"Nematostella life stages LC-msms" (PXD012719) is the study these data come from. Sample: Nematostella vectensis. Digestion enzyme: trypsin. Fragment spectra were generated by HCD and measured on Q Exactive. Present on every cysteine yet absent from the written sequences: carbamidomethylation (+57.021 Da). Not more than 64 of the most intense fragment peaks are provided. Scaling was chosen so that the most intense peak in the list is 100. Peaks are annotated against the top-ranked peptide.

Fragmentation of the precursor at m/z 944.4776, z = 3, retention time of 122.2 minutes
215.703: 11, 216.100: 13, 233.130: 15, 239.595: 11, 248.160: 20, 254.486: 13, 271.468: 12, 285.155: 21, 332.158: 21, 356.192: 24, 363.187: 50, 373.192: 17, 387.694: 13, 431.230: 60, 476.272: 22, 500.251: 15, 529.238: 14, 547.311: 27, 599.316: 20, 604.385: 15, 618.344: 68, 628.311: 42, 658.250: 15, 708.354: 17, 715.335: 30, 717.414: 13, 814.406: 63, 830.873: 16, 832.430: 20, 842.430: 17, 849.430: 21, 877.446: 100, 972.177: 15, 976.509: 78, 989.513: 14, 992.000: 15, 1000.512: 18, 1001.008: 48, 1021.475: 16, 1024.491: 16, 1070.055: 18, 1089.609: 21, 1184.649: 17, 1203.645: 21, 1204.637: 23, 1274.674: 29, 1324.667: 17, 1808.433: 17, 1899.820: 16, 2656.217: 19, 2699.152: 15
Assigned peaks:
| m/z | ion |
|---|---|
| 877.45 | y8 |
| 976.51 | y9 |
| 618.34 | y6 |
| 814.41 | b8-H2O |
| 431.23 | int. PYAV |
| 363.19 | y3 |
| 628.31 | b6-H2O |
| 715.34 | b7-H2O |
| 1274.67 | y12 |
| 547.31 | y5 |
| 476.27 | y4 |
| 285.16 | a3 |
| 332.16 | int. PYA |
| 1203.65 | y11 |
| 1089.61 | y10 |
| 832.43 | b8 |
| 248.16 | y2 |
| 1000.51 | y19++ |
| 373.19 | int. LVC |
| 992.00 | y19-NH3++ |
| 529.24 | b5-H2O |
| 216.10 | b2 |
| 717.41 | y7 |
ID: NTPYAVSVPENQGSIANLVCVAAIDTK
Estimated probability: 0.99
Not ruled out: nothing close
Mods: only the fixed ones
Error: -2.2 ppm
Backbone bonds with an ion: 13 of 26
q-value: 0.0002